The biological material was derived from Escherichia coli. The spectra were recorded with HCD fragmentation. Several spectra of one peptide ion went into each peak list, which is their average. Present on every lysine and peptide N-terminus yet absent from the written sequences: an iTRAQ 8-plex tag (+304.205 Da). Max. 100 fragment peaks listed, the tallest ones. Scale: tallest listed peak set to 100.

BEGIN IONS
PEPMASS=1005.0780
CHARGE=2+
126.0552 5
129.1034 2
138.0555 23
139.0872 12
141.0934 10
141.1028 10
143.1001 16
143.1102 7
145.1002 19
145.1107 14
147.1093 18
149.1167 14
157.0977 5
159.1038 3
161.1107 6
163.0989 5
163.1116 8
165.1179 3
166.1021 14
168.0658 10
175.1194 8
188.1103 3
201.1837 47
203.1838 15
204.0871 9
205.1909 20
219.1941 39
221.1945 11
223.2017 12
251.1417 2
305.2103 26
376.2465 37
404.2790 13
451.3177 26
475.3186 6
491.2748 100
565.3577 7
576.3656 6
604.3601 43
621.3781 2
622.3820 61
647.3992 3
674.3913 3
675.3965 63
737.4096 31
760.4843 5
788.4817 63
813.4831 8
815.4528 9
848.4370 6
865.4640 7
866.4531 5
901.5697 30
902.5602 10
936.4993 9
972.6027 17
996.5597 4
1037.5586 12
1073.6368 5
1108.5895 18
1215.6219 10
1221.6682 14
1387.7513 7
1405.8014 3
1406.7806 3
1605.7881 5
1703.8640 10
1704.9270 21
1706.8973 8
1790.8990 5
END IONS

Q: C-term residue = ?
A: The residue is lysine (K).

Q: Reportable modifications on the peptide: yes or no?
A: Yes, as follows: deamidation on N11.

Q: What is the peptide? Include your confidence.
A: ADIAIIATAQN[Deamidated]GNK (prob. 99%)

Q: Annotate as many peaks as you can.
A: 451.3177 y1; 565.3577 y2; 622.3820 y3; 737.4096 y4; 865.4640 y5; 936.4993 y6; 1037.5586 y7; 1108.5895 y8; 1221.6682 y9; 1405.8014 y11; 376.2465 b1; 491.2748 b2; 604.3601 b3; 675.3965 b4; 788.4817 b5; 901.5697 b6; 972.6027 b7; 1073.6368 b8; 1387.7513 b11; 848.4370 y5-NH3; 576.3656 a3; 647.3992 a4; 760.4843 a5; 996.5597 prec-NH3++; 305.2103 intact tag; 866.4531 y5 M+1; 902.5602 b6 M+1

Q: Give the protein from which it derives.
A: Uncharacterized lipoprotein YajG (yajG, P0ADA5), residues 127 to 140.

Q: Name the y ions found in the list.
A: y1, y2, y3, y4, y5, y6, y7, y8, y9 and y11.